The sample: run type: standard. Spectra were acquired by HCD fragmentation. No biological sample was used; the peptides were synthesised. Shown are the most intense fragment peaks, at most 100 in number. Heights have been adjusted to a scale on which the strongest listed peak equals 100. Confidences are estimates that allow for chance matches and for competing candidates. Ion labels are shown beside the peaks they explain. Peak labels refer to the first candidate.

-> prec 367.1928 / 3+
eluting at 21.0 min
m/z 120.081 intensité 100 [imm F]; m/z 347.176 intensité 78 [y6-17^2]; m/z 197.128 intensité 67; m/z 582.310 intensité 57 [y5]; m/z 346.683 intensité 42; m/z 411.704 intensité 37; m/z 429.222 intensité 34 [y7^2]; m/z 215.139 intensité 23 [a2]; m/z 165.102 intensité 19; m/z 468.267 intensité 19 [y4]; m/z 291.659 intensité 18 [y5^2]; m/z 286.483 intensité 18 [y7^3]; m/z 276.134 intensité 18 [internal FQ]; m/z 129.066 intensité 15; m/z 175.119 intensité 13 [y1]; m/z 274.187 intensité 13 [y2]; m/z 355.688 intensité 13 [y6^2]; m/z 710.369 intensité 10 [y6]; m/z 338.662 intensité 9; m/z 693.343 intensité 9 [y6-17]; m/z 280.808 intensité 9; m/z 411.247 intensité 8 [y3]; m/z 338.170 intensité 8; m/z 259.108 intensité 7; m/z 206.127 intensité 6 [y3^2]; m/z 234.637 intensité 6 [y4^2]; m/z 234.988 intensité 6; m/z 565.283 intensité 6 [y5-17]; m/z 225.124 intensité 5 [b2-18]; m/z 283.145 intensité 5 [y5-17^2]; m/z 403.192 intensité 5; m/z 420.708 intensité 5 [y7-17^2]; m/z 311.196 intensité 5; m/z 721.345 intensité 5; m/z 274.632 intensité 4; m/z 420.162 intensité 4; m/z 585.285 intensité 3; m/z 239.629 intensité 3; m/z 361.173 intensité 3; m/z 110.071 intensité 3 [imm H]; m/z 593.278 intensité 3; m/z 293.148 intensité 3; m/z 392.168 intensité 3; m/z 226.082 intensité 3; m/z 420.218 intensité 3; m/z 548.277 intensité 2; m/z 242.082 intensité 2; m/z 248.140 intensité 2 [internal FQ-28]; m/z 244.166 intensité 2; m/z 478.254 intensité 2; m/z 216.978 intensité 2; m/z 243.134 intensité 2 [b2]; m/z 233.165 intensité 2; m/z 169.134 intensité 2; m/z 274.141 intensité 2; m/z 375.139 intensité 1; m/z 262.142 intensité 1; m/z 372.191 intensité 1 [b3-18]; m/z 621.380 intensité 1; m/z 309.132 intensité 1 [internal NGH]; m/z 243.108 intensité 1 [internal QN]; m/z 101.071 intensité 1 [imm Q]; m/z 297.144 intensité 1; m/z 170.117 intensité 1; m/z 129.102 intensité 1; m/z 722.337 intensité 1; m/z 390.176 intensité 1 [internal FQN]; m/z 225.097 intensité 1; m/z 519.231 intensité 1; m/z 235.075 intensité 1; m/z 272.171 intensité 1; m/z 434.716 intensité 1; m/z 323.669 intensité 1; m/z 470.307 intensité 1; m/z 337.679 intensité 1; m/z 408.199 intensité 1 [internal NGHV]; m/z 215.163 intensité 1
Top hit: EIFQNGHVR
Confidence: 99%
Modifications: none
Molecular formula: C48H74N16O14
Mass error: -0.4 ppm
Explained intensity: 62%
Bond coverage: 7 of 8
Precursor neutral mass: 1098.557 Da